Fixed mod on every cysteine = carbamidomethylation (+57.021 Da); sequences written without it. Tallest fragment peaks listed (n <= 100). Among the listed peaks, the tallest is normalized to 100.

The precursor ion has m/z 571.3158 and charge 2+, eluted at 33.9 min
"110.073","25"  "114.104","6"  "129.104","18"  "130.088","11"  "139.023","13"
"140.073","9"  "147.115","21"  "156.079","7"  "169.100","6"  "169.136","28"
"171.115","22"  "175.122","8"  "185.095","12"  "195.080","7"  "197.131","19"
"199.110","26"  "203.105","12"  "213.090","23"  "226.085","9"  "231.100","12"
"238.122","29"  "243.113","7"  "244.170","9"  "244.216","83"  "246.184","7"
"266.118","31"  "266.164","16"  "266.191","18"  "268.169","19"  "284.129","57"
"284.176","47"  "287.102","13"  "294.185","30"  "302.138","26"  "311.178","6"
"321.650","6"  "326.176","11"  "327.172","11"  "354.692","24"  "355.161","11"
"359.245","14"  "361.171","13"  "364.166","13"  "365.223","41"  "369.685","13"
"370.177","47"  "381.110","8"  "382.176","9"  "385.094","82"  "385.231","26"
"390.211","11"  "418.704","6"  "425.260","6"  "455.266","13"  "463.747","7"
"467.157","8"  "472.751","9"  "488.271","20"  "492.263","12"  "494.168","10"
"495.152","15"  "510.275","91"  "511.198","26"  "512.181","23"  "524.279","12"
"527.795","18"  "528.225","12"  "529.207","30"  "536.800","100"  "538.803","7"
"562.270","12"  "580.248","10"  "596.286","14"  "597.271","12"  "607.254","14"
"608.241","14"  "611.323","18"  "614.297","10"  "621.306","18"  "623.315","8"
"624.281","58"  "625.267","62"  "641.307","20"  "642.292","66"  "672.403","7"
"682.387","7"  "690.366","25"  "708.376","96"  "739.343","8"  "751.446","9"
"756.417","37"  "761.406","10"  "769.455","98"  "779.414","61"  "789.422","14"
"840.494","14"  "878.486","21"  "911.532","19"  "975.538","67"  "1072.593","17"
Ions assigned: 129.104 y1-H2O, 130.088 y1-NH3, 147.115 y1, 203.105 a2, 213.090 b2-H2O, 231.100 b2, 246.184 y2, 284.129 b3-H2O, 302.138 b3, 385.231 y7^2, 672.403 y6, 751.446 y7-H2O, 769.455 y7, 840.494 y8, 911.532 y9
Top candidate: ETAAPTPVEVK (0.99)
PTMs: none
Molecular formula: C50H84N12O18
Calculated mass: 1140.6027 Da
Precursor mass error: +12.6 ppm
Cleavages seen: 6 of 10
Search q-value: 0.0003
Species: Carnobacterium divergens
Order taken from the database: E1-T2, T6-E9

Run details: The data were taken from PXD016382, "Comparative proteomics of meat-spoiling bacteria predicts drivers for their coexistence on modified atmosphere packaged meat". Recorded for this sample: material: bacterial cells; medium: meat simulation medium; time: exponential growth phase. For digestion, trypsin was used. Data were collected with HCD fragmentation on Q Exactive HF-X.